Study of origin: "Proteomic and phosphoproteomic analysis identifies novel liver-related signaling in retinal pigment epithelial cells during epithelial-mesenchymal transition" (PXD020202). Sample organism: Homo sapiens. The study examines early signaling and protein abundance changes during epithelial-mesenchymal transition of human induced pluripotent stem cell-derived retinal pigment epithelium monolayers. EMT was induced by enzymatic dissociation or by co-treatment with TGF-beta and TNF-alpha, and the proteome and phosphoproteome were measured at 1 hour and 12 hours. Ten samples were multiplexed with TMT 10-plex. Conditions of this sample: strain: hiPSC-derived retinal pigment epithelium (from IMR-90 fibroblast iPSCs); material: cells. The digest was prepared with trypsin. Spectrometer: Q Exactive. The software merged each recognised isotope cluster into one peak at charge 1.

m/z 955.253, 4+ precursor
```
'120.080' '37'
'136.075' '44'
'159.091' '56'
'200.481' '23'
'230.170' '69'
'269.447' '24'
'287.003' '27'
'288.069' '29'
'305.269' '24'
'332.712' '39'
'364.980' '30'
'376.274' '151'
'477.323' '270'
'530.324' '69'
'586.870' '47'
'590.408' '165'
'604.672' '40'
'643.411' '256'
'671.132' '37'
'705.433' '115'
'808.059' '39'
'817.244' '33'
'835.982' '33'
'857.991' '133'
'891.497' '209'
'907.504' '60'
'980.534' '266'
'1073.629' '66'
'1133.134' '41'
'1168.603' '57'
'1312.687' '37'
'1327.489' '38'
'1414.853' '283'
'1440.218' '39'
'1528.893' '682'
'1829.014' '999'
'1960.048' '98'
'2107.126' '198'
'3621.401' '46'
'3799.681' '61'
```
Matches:
* [+229.1629]-LTK[+229.1629]EEILENWNMFVGSQATNYGEDLTK[+229.1629]	confident
Modified residues: a TMT 6/10/11-plex tag on the N-terminus, a TMT 6/10/11-plex tag on K3 and a TMT 6/10/11-plex tag on K27
Formula: C162[13C]12H272N37[15N]3O53S
Monoisotopic mass: 3816.9853 Da
Share of listed intensity explained: 85%
Protein's organism: Homo sapiens
Order not shown by the fragments: L1-E5, V14-T19, N20-Y21, G22-E23
Peak assignments:
| m/z | ion |
|---|---|
| 120.080 | Imm-F |
| 136.075 | Imm-Y |
| 159.091 | Imm-W |
| 230.170 | tag ion |
| 376.274 | y1 |
| 477.323 | y2 |
| 530.324 | b5^2+ |
| 586.870 | b6^2+ |
| 590.408 | y3 |
| 643.411 | b7^2+ |
| 705.433 | y4 |
| 857.991 | b10^2+ |
| 891.497 | y6 |
| 980.534 | b12^2+ |
| 1168.603 | y8 |
| 1414.853 | b8 |
| 1528.893 | b9 |
| 1829.014 | b11 |
| 1960.048 | b12 |
| 2107.126 | b13 |